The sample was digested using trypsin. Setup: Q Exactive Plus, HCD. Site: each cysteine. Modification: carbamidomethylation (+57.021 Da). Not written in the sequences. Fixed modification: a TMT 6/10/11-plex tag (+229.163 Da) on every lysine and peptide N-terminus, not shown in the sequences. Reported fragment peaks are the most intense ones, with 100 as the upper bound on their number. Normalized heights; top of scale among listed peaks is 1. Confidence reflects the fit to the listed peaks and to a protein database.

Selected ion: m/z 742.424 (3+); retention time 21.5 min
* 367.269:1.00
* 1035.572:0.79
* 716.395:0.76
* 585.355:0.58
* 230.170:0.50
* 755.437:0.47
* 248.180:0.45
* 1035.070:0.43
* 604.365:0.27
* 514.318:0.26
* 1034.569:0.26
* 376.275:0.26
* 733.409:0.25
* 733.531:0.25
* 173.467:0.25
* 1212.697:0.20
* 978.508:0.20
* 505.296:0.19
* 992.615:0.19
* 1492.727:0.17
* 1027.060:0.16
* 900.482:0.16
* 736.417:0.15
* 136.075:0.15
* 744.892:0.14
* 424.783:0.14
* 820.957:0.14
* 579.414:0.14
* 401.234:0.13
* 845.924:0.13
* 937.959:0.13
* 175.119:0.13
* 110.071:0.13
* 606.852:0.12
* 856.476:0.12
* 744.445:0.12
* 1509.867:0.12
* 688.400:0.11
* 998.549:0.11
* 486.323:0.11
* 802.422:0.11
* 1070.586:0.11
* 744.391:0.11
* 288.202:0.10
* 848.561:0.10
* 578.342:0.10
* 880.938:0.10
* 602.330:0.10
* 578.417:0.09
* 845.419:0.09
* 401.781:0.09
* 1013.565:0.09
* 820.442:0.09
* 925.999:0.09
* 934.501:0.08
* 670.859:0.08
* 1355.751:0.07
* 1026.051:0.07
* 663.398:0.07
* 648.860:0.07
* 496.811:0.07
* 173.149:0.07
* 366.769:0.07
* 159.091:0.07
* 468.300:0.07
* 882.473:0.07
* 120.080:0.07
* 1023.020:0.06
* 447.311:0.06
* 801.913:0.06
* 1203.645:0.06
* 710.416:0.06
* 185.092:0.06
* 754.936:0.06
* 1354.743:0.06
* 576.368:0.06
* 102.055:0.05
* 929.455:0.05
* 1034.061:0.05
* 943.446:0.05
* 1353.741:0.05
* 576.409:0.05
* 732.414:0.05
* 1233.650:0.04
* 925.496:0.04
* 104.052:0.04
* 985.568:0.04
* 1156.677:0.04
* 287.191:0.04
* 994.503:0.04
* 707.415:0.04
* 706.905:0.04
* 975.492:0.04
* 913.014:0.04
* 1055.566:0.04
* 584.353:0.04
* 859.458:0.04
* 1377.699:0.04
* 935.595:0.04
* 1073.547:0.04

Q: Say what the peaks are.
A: 376.275 = y1 +K | 733.531 = y2 +K | 367.269 = y2++ | 848.561 = y3 +N(+0.98) | 424.783 = y3++ | 935.595 = y4 +S | 468.300 = y4++ | 992.615 = y5 +G | 496.811 = y5++ | 578.342 = y6++ +Y | 1212.697 = y7 +G | 606.852 = y7++ | 663.398 = y8++ +I | 706.905 = y9++ +S | 1509.867 = y10 +P | 755.437 = y10++ | 820.957 = y11++ +M | 856.476 = y12++ +A | 913.014 = y13++ +L | 287.191 = b1 +G | 401.234 = b2 +N | 514.318 = b3 +L | 585.355 = b4 +A | 716.395 = b5 +M | 900.482 = b7 +PS | 1013.565 = b8 +I | 1070.586 = b9 +G | 1233.650 = b10 +Y | 1377.699 = b12 +GS | 1492.727 = b13 +N(+0.98) | 925.496 = b14++ +K | 882.473 = b7-H2O | 486.323 = a3 | 688.400 = a5 | 985.568 = a8 | 736.417 = precursor-H2O+++ | 185.092 = int(PS) | 104.052 = M immonium | 136.075 = Y immonium | 230.170 = intact tag | 925.999 = b14++ isotope

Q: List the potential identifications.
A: GNLAMPSIGYGSN(+0.98)KK [confident, 99%]

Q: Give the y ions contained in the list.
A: y1, y2, y3, y4, y5, y6, y7, y8, y9, y10, y11, y12 and y13.

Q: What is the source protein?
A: 60S ribosomal protein L32-like protein (CTHT_0027000, G0S6V4, Chaetomium thermophilum), residues 49 to 63.